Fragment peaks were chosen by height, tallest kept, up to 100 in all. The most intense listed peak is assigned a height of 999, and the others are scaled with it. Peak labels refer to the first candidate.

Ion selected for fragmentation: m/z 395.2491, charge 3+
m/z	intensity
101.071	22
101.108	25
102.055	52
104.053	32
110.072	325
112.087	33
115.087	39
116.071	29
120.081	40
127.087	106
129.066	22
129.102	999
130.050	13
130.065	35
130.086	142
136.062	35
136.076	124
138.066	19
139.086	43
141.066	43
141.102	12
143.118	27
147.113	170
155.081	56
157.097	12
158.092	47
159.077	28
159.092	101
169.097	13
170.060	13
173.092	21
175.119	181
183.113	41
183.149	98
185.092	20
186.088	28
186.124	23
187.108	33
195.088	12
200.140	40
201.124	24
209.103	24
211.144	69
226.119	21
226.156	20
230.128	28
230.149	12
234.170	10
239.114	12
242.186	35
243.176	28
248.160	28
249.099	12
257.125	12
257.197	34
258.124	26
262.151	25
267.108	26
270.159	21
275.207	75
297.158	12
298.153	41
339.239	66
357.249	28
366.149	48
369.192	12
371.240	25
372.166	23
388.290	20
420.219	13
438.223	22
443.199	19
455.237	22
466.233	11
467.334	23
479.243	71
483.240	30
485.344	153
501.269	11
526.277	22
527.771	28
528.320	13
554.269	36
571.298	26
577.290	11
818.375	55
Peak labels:
mz,ion
101.108,a1
129.102,y1-H2O
130.086,y1-NH3
147.113,y1
158.092,b2++
159.092,Imm-W
243.176,y4++
257.125,ANA internal
257.197,y2-H2O
275.207,y2
298.153,b2-NH3
339.239,KPL internal
369.192,b3-NH3
372.166,WAN internal
388.290,y3
467.334,y4-H2O
483.240,b4-NH3
485.344,y4
528.320,y9++
554.269,b5-NH3
571.298,b5
Assignment: KWANAKPLKK
ID confidence: very high
Elemental formula: C56H94N16O12
Calculated mass: 1182.7237 Da
Error: +1.5 ppm
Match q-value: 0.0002
Protein: Hyaluronan/mRNA-binding protein domain-containing protein (NCU00225, Q7RZY6)
Protein positions: 213-222
Residues the ladder does not order: A3-A5

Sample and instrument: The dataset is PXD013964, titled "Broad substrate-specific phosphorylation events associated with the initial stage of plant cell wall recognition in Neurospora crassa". The specimen is from Neurospora crassa. Sample details: strain: FGSC 2489; genotype: wild type; medium: Vogel's salts, pre-grown on 2% sucrose; treatment: glucomannodextrins; dose: 2 mM; time: 2 minute. Cleaved with trypsin. Data were collected on Q Exactive.